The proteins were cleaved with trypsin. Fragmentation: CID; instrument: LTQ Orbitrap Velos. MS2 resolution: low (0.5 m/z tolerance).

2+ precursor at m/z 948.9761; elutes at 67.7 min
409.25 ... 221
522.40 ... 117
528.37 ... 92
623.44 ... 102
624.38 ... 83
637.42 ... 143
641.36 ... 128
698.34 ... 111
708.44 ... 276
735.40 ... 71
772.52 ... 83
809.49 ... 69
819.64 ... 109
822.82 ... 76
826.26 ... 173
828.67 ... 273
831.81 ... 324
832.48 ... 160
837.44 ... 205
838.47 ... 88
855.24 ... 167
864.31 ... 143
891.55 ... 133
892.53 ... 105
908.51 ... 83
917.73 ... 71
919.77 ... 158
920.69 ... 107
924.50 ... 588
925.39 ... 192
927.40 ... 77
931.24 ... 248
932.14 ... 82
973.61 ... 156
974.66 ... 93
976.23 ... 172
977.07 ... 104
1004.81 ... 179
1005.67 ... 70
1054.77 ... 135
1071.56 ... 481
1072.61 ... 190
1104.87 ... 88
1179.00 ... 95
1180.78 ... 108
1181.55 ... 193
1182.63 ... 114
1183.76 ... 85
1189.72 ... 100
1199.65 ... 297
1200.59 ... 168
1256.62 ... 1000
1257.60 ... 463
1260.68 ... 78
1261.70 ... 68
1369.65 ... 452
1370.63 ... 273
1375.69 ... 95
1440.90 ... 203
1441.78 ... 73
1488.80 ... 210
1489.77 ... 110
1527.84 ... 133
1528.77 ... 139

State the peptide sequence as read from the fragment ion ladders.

For the precursor at m/z 948.9761 in charge state 2+, the neutral mass is 1895.938 Da.

y ladder, starting at 19.018 for water plus a proton, read from the C-terminus:
y(n) 409.25: +390.23 = a stretch that the mass alone does not identify
y(n) 522.40: +113.15 = L/I
y(n) 637.42: +115.02 = D
y(n) 708.44: +71.02 = A
y(n) 837.44: +129.00 = E
y(n) 924.50: +87.06 = S
y(n) 1071.56: +147.06 = F
y(n) 1199.65: +128.09 = K/Q
y(n) 1256.62: +56.97 = G
y(n) 1369.65: +113.03 = L/I
y(n) 1440.90: +71.25 = A
y(n) 1527.84: +86.94 = S
The gap from the last y ion to the whole peptide (MH+) is 369.10, which corresponds to a stretch that the mass alone does not identify

b ladder, read from the N-terminal end, beginning with a proton (1.007):
b(n) 528.37: +527.36 = a stretch that the mass alone does not identify
b(n) 641.36: +112.99 = L/I
b(n) 698.34: +56.98 = G
b(n) 973.61: +275.27 = maybe F + K/Q, or K/Q + M(+15.99); order not shown
b(n) 1189.72: +216.11 = maybe C + L/I, or D + T, or E + S; order not shown
b(n) 1260.68: +70.96 = A
b(n) 1375.69: +115.01 = D
b(n) 1488.80: +113.11 = L/I
Between the last b ion and the whole peptide (MH+ - H2O): 390.13 = a stretch that the mass alone does not identify

Putting the steps together: (369.10 Da)SALG(K/Q)FSEADL(390.23 Da). This is not a full sequence. L is written for L/I.

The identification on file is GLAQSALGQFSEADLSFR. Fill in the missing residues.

GLAQ weighs 369.201, for the gap of 369.10.
SFR weighs 390.202, for the gap of 390.23.
Whole peptide: calculated 1895.938 Da, measured 1895.938.

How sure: confident
Explained peaks:
1256.62  y11
924.50  y8
1071.56  y9
1257.60  y11 iso1
1369.65  y12
1199.65  y10
708.44  y6
1370.63  y12 iso1
828.67  y15++
409.25  y3
1488.80  b15
837.44  y7
1440.90  y13
925.39  y8 iso1
1072.61  y9 iso1
1200.59  y10 iso1
973.61  b10
637.42  y5
1528.77  y14 iso1
1527.84  y14
641.36  b7
522.40  y4
698.34  b8
1489.77  b15 iso1
623.44  b7-H2O
1189.72  b12
1375.69  b14
974.66  b10 iso1
528.37  b6
838.47  y7 iso1
1260.68  b13
1441.78  y13 iso1
809.49  b9-NH3
1261.70  b13 iso1